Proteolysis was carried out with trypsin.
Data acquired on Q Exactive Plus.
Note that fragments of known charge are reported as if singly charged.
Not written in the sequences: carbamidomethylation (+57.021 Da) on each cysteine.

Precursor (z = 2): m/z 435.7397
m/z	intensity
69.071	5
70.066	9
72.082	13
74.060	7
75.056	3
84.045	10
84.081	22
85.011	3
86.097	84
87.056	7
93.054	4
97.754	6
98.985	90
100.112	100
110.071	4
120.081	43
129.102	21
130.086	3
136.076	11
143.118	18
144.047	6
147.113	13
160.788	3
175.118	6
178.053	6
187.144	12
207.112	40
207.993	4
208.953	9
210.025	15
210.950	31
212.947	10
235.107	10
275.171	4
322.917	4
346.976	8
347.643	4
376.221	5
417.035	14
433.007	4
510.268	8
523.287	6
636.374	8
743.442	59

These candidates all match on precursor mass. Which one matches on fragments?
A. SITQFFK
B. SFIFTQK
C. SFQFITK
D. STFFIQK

Option B. Matched b and y fragment ions: 1 for A, 6 for B, 3 for C and 2 for D.

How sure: 99%
Peak labels: 74.060: immonium T, 84.045: immonium Q-NH3, 84.081: immonium K-NH3, 86.097: immonium L/I, 120.081: immonium F, 129.102: y1-H2O, 130.086: y1-NH3, 147.113: y1, 207.112: a2, 235.107: b2, 275.171: y2, 376.221: y3, 523.287: y4, 636.374: y5